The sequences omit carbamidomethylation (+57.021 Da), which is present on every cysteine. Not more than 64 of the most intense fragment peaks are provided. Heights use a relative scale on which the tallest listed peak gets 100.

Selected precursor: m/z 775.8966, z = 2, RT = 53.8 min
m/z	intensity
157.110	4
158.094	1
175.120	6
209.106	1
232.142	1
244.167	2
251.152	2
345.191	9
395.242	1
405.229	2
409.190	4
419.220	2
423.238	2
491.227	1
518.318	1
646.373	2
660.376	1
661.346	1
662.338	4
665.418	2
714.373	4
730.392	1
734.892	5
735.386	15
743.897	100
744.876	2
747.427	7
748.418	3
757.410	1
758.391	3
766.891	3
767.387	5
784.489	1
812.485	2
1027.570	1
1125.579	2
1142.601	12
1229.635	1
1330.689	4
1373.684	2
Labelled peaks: 157.110 y1-H2O, 158.094 y1-NH3, 175.120 y1, 345.191 y3-CH4SO, 409.190 y3, 491.227 y8-H2O^2, 665.418 b6, 743.897 precursor-CH4SO^2, 766.891 precursor-H2O^2, 767.387 precursor-NH3^2, 784.489 a7, 812.485 b7, 1027.570 b9, 1125.579 b10-NH3, 1142.601 b10, 1229.635 b11, 1330.689 y12-CH4SO
ID: RPVQALFSQDSM[Oxidation]R
Chance of being right: 99%
PTMs: oxidation on M12; Monoisotopic mass: 1549.7671 Da; Mass error: +7.4 ppm; Bond coverage: 6 of 12; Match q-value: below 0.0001

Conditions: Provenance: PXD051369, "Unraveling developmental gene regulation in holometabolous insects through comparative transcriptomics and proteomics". The sample was taken from Bombyx mori. The sample: material: whole animal; time: egg, freshly laid (white); stage: egg. Proteins were cut into peptides with trypsin. Data were collected with HCD fragmentation on Orbitrap Exploris 480.